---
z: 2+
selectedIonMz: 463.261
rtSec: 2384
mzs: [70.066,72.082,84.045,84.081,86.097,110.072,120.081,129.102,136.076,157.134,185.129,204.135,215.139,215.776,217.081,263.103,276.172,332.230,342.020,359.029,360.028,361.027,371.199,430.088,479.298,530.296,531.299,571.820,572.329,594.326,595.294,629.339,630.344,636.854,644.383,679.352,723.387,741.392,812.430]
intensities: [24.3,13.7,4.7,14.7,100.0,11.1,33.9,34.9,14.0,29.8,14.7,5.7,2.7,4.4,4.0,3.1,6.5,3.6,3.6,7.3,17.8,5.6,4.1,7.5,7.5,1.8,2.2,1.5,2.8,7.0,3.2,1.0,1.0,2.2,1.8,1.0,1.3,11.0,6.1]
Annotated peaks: 84.081: immonium K-17, 86.097: immonium L/I, 120.081: immonium F, 129.102: y1-18, 157.134: a2, 185.129: b2, 204.135: y2, 263.103: FD internal, 276.172: FK internal, 332.230: y3, 371.199: y6(2+), 479.298: y4, 594.326: y5, 723.387: y6-18, 741.392: y6, 812.430: y7
Likeliest peptide: LAFDFKGK
Est. probability: 0.99
Modified residues: none; Theoretical neutral mass: 924.5069 Da; Explained intensity: 67%; Bonds covered: 6 of 7; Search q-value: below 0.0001; Source protein: LINE-1 type transposase domain-containing protein 1 (L1td1, Q587J6); Position in protein: 747-754; Protein's organism: Mus musculus; Precursor neutral mass: 924.507 Da; Order not shown by the fragments: G7-K8

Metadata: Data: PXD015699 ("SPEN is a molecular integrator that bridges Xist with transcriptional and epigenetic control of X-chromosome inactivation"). The biological material was derived from Mus musculus. Sample details: material: nuclear extract; extract: GFP-trap immunoprecipitate. Digestion was done with trypsin. How were the spectra acquired? On Q Exactive HF-X, using HCD.